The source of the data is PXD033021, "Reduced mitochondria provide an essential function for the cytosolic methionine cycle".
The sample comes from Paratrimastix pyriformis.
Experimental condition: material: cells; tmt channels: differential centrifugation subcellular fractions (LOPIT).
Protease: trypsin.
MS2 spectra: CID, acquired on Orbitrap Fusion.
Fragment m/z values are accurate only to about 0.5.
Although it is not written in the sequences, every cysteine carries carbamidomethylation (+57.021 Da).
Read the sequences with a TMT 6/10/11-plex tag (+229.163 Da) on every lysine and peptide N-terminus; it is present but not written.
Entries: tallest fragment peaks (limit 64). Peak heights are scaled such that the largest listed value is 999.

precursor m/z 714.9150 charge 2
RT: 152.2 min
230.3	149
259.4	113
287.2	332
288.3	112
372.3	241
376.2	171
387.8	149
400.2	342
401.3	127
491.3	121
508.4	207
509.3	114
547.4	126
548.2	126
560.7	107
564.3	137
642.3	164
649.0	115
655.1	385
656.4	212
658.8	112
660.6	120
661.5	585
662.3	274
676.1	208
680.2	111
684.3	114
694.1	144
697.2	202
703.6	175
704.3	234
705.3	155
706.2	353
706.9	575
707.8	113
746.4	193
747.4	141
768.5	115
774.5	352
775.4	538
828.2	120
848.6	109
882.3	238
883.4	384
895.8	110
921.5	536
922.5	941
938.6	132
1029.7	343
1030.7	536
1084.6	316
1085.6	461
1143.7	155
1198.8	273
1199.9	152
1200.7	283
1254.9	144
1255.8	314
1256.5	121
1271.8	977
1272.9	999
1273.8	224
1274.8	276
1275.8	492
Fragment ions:
y4: 508.4
y5 +F: 655.1
y6 +I: 768.5
y7 +N: 882.3
y8 +F: 1029.7
b1 +G: 287.2
b2 +I: 400.2
b3 +F: 547.4
b4 +N: 661.5
b5 +I: 774.5
b6 +F: 921.5
b7 +Y: 1084.6
b9 +LG: 1254.9
y4-NH3: 491.3
a2: 372.3
precursor-H2O²⁺: 706.2
b2 M+1: 401.3
b4 M+1: 662.3
Putative IDs:
1. GIFNIFYLGR: firm
Formula: C67[13C]4H106N15[15N]O15 | Theoretical neutral mass: 1427.8128 Da | Backbone bonds with an ion: 8 of 9